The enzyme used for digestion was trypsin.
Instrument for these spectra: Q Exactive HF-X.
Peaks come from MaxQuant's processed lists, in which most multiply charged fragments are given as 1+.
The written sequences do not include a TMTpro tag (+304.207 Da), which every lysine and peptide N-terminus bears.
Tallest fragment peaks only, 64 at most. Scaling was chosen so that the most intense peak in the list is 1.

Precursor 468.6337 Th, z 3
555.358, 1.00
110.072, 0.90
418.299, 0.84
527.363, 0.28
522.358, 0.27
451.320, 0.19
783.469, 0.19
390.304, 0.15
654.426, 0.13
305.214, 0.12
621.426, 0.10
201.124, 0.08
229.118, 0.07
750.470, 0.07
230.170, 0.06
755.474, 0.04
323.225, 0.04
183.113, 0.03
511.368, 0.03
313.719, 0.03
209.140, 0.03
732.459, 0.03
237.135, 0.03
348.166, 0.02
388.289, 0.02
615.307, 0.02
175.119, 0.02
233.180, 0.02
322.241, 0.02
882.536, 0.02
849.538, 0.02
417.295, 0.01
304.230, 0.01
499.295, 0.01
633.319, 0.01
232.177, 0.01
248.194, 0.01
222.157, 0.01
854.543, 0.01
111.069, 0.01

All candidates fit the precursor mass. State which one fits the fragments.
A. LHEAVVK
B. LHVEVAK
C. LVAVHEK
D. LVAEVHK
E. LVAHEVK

Candidate B: LHVEVAK.

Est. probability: 99%
Fragment annotation: 555.358 is b2, 110.072 is imm(H), 418.299 is b1, 527.363 is a2, 522.358 is y2, 451.320 is y1, 783.469 is b4, 390.304 is a1, 654.426 is b3, 305.214 is intact tag, 621.426 is y3, 201.124 is int. VE-CO, 229.118 is int. VE, 750.470 is y4, 755.474 is a4, 209.140 is int. HV-CO, 732.459 is y4-H2O, 237.135 is int. HV, 882.536 is b5, 849.538 is y5, 854.543 is a5